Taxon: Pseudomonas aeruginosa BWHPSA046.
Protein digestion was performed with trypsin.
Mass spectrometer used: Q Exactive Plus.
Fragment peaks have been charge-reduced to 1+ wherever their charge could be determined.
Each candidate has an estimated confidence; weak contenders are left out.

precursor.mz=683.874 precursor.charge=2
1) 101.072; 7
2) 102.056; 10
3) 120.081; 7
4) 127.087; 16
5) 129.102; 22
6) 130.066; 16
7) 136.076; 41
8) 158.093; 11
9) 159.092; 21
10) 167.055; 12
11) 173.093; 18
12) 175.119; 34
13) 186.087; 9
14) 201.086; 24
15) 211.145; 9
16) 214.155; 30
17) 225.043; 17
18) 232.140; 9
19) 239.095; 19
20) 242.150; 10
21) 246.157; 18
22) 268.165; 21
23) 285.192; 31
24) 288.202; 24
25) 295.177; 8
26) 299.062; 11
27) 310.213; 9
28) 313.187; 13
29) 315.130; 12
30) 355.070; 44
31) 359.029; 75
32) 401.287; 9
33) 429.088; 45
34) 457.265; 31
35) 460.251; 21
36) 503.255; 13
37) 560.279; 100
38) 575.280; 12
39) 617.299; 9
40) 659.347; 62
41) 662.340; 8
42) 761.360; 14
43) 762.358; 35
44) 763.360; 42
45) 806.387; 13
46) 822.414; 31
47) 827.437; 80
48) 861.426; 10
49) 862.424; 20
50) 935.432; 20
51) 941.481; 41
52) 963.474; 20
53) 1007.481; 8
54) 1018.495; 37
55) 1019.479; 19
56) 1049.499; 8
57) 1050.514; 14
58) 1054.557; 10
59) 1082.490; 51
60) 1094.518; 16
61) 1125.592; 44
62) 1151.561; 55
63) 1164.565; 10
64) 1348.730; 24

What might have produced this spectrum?
QIALNPAQQDLR
Reliability: very strong

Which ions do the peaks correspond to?
y1 = 175.119 | y2 = 288.202 | y5 = 659.347 | y7 = 827.437 | y8 = 941.481 | y9 = 1054.557 | y10 = 1125.592 | b2 = 242.150 | b3 = 313.187 | y1-NH3 = 158.093 | b3-H2O = 295.177 | a1 = 101.072 | a2 = 214.155 | a3 = 285.192

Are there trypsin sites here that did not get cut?
Zero.

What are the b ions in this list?
b2 and b3.